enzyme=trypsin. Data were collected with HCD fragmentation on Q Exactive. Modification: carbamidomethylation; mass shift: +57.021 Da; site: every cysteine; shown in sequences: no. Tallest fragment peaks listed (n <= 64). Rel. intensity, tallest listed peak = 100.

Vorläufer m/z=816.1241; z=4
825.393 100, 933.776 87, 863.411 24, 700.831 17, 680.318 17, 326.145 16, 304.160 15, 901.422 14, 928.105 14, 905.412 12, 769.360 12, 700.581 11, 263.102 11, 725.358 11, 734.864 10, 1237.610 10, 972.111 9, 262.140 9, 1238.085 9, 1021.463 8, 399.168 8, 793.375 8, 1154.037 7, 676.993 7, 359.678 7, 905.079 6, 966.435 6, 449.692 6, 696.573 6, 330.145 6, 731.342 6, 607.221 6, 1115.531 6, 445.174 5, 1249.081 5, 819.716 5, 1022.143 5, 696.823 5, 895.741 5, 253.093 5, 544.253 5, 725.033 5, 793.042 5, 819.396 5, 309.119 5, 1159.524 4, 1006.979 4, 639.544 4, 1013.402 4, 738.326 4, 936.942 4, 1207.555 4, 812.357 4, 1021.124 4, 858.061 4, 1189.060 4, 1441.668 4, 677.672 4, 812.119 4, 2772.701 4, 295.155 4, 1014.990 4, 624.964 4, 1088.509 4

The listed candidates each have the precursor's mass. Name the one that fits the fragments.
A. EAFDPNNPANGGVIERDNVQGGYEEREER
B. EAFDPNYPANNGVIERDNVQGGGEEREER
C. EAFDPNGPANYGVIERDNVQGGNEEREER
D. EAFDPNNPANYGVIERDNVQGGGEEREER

Candidate D: EAFDPNNPANYGVIERDNVQGGGEEREER.

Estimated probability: 99%
Peak annotations: 825.393 = y22+++ | 933.776 = y25+++ | 863.411 = y23+++ | 680.318 = y12++ | 326.145 = internal PNN | 304.160 = y2 | 901.422 = y24+++ | 769.360 = y20+++ | 263.102 = internal FD | 1237.610 = y22++ | 972.111 = y26+++ | 1021.463 = y27+++ M+1 | 793.375 = y21+++ M+1 | 676.993 = y18+++ | 359.678 = y5++ | 330.145 = b3-H2O | 731.342 = y19+++ | 445.174 = b4-H2O | 544.253 = y14+++ | 793.042 = y21+++ | 936.942 = y16++ | 1021.124 = y27+++ | 1189.060 = y21++ | 295.155 = y4++ | 1014.990 = y18++ | 624.964 = y16+++